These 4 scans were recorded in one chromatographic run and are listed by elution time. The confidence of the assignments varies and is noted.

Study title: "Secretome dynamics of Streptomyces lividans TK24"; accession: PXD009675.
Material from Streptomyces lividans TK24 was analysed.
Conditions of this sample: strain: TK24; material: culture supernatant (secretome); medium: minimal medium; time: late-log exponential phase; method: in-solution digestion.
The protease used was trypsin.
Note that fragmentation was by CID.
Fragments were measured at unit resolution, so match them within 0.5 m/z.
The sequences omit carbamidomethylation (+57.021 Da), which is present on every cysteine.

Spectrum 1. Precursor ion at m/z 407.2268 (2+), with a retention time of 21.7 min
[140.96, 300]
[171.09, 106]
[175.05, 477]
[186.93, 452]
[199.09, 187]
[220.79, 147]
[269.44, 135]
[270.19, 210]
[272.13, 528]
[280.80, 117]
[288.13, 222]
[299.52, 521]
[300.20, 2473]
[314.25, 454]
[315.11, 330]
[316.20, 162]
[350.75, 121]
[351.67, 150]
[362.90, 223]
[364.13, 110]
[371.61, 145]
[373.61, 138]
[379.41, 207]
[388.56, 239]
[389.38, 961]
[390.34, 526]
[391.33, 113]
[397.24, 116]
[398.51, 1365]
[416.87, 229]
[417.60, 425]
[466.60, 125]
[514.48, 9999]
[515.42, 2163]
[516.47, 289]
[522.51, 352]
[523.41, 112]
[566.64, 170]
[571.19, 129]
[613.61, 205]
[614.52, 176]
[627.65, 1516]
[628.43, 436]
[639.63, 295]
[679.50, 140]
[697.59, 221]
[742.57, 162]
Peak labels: 175.05 = y1 +R | 288.13 = y2 +L | 514.48 = y4 +PE | 627.65 = y5 +L | 314.25 = y5^2+ | 186.93 = b2 +AD | 300.20 = b3 +L | 270.19 = y2-H2O | 379.41 = b4-H2O | 272.13 = a3 | 398.51 = precursor-H2O^2+ | 515.42 = y4 13C
Sequences that fit:
* ADLPELR | very likely
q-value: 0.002; Protein match: Protease (SLIV_17590, A0ABM5R2W9); Location: 334-340; Order not shown by the fragments: A1-D2, P4-E5

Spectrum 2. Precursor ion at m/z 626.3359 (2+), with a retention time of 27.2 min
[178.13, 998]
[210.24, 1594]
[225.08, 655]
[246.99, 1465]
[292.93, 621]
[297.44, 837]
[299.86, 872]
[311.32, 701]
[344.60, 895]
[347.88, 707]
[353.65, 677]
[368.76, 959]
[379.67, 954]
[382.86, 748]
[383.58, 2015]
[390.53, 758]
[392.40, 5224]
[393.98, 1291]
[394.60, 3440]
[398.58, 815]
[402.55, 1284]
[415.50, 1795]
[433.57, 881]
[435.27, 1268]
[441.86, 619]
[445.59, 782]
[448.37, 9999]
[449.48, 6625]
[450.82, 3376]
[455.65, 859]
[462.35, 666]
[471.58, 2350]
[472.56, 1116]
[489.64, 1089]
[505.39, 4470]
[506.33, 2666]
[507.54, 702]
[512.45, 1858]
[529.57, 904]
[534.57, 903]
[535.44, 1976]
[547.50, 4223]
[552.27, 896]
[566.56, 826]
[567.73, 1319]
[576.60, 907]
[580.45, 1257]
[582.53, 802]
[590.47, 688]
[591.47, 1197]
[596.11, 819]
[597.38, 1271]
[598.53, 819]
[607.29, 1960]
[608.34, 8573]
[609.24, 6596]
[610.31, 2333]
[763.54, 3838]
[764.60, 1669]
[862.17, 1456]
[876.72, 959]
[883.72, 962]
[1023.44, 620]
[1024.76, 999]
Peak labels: 547.50 = y5 | 763.54 = y7 +SE | 876.72 = y8 +L | 1023.44 = y9 +F | 512.45 = y9^2+ | 764.60 = y7 13C
Sequences that fit:
* EVFLSEPVFGK | toss-up

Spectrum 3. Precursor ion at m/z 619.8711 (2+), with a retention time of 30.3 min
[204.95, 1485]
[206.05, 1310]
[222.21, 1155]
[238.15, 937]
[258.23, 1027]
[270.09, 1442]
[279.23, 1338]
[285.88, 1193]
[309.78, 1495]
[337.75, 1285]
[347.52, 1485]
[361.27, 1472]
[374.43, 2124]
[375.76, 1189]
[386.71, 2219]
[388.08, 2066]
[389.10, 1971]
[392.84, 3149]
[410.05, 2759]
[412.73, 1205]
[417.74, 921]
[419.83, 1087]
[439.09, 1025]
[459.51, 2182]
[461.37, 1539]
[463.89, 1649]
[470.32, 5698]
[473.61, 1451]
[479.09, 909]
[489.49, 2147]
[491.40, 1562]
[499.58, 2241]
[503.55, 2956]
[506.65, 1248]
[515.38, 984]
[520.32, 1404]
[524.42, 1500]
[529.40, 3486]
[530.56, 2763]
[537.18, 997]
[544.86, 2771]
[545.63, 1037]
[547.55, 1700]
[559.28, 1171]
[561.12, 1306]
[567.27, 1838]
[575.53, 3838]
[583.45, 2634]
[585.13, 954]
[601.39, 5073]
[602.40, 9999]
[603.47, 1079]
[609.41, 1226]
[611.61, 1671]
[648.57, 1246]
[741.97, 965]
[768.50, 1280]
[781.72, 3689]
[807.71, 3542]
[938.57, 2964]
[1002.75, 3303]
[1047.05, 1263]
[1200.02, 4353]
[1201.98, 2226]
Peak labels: nothing assigned
Sequences that fit: unknown

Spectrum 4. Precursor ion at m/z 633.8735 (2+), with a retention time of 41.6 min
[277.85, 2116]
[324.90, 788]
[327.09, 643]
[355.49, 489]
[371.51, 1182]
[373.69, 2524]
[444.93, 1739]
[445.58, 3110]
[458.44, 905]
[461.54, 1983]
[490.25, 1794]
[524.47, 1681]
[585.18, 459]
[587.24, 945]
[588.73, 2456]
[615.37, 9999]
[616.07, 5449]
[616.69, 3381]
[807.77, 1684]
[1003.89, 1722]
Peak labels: nothing assigned
Sequences that fit: no confident match